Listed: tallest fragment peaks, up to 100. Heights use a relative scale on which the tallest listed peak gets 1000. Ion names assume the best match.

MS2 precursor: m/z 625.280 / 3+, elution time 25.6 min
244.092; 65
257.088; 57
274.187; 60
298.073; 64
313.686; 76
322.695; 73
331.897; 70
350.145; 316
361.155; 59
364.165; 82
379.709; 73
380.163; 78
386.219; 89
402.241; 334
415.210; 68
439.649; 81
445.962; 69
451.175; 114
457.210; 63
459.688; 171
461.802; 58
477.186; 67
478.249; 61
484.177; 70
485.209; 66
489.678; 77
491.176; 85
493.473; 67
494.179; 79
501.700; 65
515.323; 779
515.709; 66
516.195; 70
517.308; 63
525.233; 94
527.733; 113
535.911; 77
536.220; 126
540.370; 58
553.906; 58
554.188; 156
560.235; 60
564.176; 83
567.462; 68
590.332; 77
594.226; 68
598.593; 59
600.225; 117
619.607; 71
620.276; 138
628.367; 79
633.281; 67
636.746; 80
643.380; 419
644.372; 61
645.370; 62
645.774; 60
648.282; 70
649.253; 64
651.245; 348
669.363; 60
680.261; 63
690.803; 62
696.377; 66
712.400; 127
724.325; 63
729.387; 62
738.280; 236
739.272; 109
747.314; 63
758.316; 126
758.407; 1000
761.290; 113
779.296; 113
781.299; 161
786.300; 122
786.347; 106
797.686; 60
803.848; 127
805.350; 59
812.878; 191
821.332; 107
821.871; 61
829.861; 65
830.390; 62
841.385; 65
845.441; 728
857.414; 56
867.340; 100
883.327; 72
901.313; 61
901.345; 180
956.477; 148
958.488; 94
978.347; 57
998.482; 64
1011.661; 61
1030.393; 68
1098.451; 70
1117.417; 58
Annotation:
y6 758.407
y4 515.323
y7 845.441
y5 643.380
internal PHDWD 651.245
y3 402.241
internal PHD 350.145
b7 901.345
y8-NH3 956.477
y13-NH3++ 803.848
a6 758.316
internal PHDW 536.220
b6 786.300
b5 600.225
b7++ 451.175
y5-NH3++ 313.686
y6++ 379.709
b7-H2O 883.327
precursor-NH3+++ 619.607
b4 485.209
b11++ 680.261
y8-H2O++ 478.249
y2 274.187
Sequence: YSPHDWDQSN(+0.98)QLQVR
Est. probability: 80%
Close rivals: YSPHDWDQSNQ(+0.98)LQVR, probability 20%

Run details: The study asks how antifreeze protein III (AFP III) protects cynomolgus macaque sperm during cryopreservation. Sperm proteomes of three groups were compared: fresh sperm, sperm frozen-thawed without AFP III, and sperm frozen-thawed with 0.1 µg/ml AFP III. Experimental condition: organism: Macaca fascicularis; material: sperm. The digesting enzyme was trypsin. The mass spectrometer used for acquisition was timsTOF Pro.